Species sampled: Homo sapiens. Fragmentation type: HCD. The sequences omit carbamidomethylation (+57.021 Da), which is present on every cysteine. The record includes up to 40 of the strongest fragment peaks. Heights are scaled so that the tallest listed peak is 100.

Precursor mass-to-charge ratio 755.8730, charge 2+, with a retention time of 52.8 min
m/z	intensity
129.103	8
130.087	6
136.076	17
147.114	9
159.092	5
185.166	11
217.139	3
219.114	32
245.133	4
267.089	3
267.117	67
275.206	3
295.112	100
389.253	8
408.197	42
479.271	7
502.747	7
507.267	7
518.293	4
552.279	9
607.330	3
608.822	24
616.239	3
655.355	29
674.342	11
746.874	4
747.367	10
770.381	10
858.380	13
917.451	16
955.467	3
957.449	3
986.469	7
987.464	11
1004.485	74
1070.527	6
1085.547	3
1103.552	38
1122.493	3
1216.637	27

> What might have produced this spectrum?
YMLVSFDHENKK (99%)

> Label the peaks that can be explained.
y1 147.114; y2 275.206; y3 389.253; y4 518.293; y5 655.355; y6 770.381; y7 917.451; y8 1004.485; y8++ 502.747; y9 1103.552; y9++ 552.279; y10 1216.637; y10++ 608.822; y11++ 674.342; b2 295.112; b3 408.197; b4 507.267; b9 1122.493; y1-H2O 129.103; y1-NH3 130.087; y8-H2O 986.469; y8-NH3 987.464; y9-H2O 1085.547; a2 267.117; a4 479.271; parent-H2O++ 746.874; parent-NH3++ 747.367; int ML-CO 217.139; int ML 245.133; Imm-Y 136.076